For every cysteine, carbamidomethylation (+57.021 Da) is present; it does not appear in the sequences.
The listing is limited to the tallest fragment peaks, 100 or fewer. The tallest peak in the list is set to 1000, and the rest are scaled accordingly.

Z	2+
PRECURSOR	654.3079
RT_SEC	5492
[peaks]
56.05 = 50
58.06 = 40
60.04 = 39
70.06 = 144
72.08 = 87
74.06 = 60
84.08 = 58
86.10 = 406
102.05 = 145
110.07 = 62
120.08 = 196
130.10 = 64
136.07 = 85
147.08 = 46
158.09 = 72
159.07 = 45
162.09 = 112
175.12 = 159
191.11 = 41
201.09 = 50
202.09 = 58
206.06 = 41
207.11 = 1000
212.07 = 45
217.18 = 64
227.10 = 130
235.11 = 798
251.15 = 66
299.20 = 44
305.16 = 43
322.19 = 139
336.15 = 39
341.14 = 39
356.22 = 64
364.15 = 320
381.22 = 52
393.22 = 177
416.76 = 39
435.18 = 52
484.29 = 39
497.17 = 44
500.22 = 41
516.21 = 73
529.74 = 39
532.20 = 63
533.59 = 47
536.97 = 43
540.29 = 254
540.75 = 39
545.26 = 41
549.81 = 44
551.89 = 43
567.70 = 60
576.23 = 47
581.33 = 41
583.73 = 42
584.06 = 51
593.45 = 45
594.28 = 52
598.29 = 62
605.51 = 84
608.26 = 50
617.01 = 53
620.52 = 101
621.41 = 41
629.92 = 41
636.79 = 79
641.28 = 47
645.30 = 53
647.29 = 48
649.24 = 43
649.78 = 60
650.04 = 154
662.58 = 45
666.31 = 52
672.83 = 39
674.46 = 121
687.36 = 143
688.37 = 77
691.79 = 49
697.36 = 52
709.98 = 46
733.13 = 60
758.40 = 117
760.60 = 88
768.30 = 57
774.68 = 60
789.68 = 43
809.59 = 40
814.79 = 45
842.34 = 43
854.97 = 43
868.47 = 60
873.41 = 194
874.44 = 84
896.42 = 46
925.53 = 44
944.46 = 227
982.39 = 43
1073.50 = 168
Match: SFEADAFFAFR
Match confidence: 0.99
Close rivals: none
Mods: none
Calculated monoisotopic mass: 1306.5982 Da
Share of listed intensity explained: 47%
Bond coverage: 9 of 10
From protein: Ester cyclase (HFX_2752, I3R869)
Position in protein: 108-118
Species: Haloferax mediterranei
Observed mass: 1306.601 Da
Order not fixed by the main ion series: S1-F2
Assignments: a2 (207.11) | b2 (235.11) | b3 (364.15) | y4 (540.29) | y8 (944.46) | immonium F (120.08) | y7 (873.41) | y3 (393.22) | y9 (1073.50) | y1 (175.12) | immonium E (102.05) | y5 (687.36) | y2 (322.19) | y6 (758.40) | y1-NH3 (158.09) | b5-H2O (532.20) | precursor-H2O^2+ (645.30) | b4 (435.18) | internal-EA (201.09) | y2-NH3 (305.16) | a1 (60.04)

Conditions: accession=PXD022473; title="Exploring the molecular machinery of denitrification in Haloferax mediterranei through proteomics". Origin (species): Haloferax mediterranei ATCC 33500. Recorded for this sample: strain: R-4 (ATCC 33500); material: membrane fraction (detergent micelles); genotype: wild type; treatment: anaerobic with 50 mM nitrate (denitrifying); time: 6 days anaerobic incubation; medium: 20% salt water with 0.5% yeast extract; extract: Triton X-100 solubilised membrane proteins; method: reversed-phase peptide LC, positive ESI QTOF, Auto MS/MS. Protease: trypsin. Ions fragmented via CID.